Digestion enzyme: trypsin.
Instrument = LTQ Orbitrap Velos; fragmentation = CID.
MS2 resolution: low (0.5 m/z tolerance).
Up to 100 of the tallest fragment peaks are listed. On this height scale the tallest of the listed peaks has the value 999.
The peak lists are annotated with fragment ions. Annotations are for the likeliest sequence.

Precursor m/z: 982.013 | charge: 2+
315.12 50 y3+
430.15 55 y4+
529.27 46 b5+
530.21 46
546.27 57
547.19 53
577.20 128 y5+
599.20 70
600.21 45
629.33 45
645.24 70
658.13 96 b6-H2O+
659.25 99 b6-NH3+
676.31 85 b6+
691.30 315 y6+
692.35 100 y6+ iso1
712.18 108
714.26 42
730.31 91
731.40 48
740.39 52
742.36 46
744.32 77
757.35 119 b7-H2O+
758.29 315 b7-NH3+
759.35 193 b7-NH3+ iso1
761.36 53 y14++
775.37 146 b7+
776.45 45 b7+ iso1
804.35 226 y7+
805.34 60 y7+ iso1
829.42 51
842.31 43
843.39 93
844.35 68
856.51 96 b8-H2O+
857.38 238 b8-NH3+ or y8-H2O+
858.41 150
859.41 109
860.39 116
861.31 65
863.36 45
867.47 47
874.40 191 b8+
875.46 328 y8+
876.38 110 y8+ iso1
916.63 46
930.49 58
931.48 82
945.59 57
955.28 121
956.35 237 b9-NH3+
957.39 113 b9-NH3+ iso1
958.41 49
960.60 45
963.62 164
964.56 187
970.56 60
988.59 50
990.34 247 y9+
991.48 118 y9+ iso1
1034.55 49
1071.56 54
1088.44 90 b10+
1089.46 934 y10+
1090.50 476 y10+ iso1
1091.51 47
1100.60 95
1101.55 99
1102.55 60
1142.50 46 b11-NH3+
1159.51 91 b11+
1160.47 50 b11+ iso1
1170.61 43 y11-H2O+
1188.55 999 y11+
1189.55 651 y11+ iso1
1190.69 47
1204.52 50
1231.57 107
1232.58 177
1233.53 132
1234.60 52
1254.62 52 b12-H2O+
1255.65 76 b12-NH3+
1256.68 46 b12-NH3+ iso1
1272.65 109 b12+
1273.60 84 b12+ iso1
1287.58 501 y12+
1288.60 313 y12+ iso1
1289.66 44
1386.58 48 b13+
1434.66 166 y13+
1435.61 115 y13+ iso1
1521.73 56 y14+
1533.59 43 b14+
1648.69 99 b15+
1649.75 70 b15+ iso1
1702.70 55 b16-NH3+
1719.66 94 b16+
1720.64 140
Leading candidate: VLDNSFVVVDALNFDAPK (99%)
Modified residues: none | Theoretical neutral mass: 1962.0098 Da | Bond coverage: 13 of 17